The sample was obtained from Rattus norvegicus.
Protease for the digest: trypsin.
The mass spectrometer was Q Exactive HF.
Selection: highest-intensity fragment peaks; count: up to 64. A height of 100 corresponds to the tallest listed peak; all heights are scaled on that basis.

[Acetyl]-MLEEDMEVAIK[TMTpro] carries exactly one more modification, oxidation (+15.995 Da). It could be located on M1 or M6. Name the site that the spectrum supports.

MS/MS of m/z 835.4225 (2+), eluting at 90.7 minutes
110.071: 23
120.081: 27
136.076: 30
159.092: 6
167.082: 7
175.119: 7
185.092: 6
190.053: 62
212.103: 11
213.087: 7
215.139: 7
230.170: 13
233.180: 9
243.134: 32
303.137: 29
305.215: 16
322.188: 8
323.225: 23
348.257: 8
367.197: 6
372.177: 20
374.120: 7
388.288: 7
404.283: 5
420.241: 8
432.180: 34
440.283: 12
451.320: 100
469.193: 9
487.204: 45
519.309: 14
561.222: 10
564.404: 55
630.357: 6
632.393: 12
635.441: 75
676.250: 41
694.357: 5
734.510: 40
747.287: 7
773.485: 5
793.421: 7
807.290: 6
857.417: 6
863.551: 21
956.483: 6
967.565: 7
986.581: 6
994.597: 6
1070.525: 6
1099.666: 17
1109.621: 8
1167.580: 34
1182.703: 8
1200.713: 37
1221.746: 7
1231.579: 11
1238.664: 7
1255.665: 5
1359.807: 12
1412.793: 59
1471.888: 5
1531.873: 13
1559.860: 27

b1 at 190.053, b3 at 432.180 and b5 at 676.250 can be matched with the modification on M1, but not with it on M6. Site assignment: M1 ([Acetyl]-M[Oxidation]LEEDMEVAIK[TMTpro]).

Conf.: 0.99
Marked peaks:
190.053	b1
215.139	internal LE-CO
243.134	internal LE
303.137	b2
305.215	intact tag
372.177	internal LEE
374.120	internal EED
432.180	b3
451.320	y1
487.204	internal LEED
561.222	b4
564.404	y2
635.441	y3
676.250	b5
734.510	y4
807.290	b6
863.551	y5
994.597	y6
1109.621	y7
1238.664	y8